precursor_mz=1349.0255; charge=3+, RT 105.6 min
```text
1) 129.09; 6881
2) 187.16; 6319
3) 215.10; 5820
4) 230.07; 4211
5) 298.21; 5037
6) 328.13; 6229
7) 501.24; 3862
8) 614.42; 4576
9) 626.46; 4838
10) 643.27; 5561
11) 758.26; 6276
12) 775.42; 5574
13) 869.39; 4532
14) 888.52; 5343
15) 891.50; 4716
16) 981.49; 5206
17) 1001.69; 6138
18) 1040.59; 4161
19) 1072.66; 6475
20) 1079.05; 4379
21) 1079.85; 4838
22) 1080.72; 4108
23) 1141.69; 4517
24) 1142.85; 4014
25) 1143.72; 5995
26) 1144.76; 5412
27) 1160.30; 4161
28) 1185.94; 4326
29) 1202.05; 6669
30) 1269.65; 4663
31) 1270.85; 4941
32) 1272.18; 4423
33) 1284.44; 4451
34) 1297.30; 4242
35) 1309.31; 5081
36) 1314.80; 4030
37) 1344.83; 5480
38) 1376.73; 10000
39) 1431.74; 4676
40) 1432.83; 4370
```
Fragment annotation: {"775.42": "y7+", "888.52": "y8+", "1001.69": "y9+", "1072.66": "y10+", "1143.72": "y11+", "1344.83": "y13+", "1431.74": "y14+", "1202.05": "b23++", "129.09": "y1-H2O+", "230.07": "a3+", "501.24": "b6-H2O+ or y9++", "1144.76": "y11+ 13C", "1432.83": "y14+ 13C"}
Call: TGVACSVSQAQKDELILEGN[Deamidated]DIELVSNSAALIQQATTVK
Est. probability: 20%
Alternatives: TGVACSVSQ[Deamidated]AQKDELILEGNDIELVSNSAALIQQATTVK (prob. 20%); TGVACSVSQAQ[Deamidated]KDELILEGNDIELVSNSAALIQQATTVK (prob. 20%); TGVACSVSQAQKDELILEGNDIELVSNSAALIQQATTVK via the M+1 peak (prob. 5%)

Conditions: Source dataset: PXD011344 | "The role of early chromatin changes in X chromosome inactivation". The sample was obtained from Mus musculus. Recorded for this sample: strain: TX1072 female embryonic stem cell line or derived clone; material: embryonic stem cell nuclear extract; extract: anti-FLAG immunoprecipitation, on-bead digest. The peptides come from proteins digested with trypsin. Fragment spectra were generated by HCD and measured on Orbitrap Fusion. Fragments were measured at unit resolution, so match them within 0.5 m/z.